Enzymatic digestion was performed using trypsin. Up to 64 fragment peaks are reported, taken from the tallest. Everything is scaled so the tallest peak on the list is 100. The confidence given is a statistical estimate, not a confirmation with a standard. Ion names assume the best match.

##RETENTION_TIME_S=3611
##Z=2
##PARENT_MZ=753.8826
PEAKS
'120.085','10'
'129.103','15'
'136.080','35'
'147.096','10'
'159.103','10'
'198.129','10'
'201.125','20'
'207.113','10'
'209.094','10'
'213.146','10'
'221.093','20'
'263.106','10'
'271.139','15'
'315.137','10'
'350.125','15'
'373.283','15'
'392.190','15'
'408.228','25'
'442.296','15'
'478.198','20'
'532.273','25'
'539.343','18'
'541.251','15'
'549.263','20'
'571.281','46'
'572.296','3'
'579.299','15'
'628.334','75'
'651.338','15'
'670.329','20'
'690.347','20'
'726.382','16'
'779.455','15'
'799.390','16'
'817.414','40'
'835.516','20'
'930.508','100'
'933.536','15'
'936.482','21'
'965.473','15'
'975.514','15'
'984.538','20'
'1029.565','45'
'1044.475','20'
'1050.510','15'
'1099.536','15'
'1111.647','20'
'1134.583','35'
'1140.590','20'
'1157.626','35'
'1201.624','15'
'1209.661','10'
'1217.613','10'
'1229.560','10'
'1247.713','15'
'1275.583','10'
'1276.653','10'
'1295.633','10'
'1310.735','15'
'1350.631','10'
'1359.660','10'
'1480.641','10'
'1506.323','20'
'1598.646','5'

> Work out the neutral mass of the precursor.
Using (m/z − 1.00728) × 2, the mass is 1505.751 Da.

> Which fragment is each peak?
408.228 y3 +FNK
571.281 y4 +Y
817.414 y6 +FV
930.508 y7 +L
1029.565 y8 +V
1157.626 y9 +Q
221.093 b2 +YG
478.198 b4 +EQ
690.347 b6 +VL
936.482 b8 +FV
1099.536 b9 +Y
129.103 y1-18
1140.590 y9-17

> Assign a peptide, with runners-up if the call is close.
YGEQVLFVYFNK 99%

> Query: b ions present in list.
b2, b4, b6, b8 and b9.